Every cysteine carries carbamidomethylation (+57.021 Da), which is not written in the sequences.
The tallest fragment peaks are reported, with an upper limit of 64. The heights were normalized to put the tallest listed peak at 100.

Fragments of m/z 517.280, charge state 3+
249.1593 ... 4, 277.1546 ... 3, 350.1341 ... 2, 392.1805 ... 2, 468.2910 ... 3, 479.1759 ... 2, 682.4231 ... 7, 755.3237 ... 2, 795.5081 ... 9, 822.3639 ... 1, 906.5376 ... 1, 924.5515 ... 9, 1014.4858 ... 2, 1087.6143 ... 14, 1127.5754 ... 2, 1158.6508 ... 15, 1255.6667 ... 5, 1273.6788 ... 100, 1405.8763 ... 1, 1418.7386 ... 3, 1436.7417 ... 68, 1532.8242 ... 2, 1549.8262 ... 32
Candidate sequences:
1. LYDAYELK(+86.04)HALK	probable, 90%
Chemical formula: C73H112N16O21
Matched intensity: 97%
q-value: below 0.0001
Observed mass: 1548.818 Da
Residues the ladder does not order: H9-K12
Matched peaks: 249.16 = a2, 277.15 = b2, 350.13 = YDA internal, 392.18 = b3, 468.29 = y4, 479.18 = DAYE internal, 682.42 = y5, 755.32 = b6, 795.51 = y6, 906.54 = y7-H2O, 924.55 = y7, 1087.61 = y8, 1158.65 = y9, 1255.67 = y10-H2O, 1273.68 = y10, 1418.74 = y11-H2O, 1436.74 = y11, 1549.83 = precursor

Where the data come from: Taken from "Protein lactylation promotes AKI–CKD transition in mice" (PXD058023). The sample analysed here came from Mus musculus. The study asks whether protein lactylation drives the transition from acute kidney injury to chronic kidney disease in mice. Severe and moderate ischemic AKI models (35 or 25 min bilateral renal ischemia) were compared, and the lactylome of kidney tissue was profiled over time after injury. Sample conditions: material: kidney. Digestion protease: trypsin. The instrument used was timsTOF Pro. Fragments with a clear isotope pattern were recalculated as singly charged ions.